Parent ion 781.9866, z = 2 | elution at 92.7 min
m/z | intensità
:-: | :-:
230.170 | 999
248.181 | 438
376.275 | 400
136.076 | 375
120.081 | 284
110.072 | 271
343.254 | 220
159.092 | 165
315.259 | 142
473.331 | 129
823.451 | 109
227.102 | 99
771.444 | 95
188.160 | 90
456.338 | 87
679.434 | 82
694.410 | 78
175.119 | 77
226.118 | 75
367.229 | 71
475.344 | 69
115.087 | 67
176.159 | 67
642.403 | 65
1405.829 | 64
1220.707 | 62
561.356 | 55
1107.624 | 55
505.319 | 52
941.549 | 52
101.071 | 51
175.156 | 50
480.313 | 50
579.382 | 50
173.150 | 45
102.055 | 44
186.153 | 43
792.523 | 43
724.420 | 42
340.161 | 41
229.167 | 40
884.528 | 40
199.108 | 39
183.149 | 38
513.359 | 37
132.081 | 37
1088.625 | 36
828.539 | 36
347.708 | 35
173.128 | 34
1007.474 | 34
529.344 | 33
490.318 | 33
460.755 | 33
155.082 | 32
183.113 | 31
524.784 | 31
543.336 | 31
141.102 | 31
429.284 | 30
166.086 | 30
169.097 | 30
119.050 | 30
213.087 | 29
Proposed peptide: [+229.1629]-ILGEELGFVK[+229.1629] (90%)
Modified residues: a TMT 6/10/11-plex tag on the N-terminus and a TMT 6/10/11-plex tag on K10; Chemical formula: C68[13C]8H125N13[15N]2O19; Monoisotopic mass: 1561.9485 Da; Error: +6.5 ppm; Source protein: Apolipoprotein B (APOB, E1BNR0); Protein positions: 776-785; Organism: Bos taurus; Measured neutral mass: 1561.959 Da; Stretches of unproven order: none
Peak labels: 102.06 -> immonium E, 120.08 -> immonium F, 230.17 -> whole tag, 315.26 -> a1, 343.25 -> b1, 376.28 -> y1, 456.34 -> b2, 475.34 -> y2, 513.36 -> b3, 642.40 -> b4, 679.43 -> y4, 771.44 -> b5, 792.52 -> y5, 884.53 -> b6, 941.55 -> b7, 1088.63 -> b8, 1107.62 -> y8, 1220.71 -> y9

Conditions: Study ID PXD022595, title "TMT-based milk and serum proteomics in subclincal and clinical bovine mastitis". The sample was taken from Bos taurus. BCA protein assay; 35 µg protein reduced (DTT), alkylated (IAA), acetone-precipitated, trypsin-digested; TMT sixplex labelling with pooled internal standard; DDA LC-MS/MS on Q Exactive. Sample conditions: material: serum. Proteins were cut into peptides with trypsin. Instrument | Q Exactive.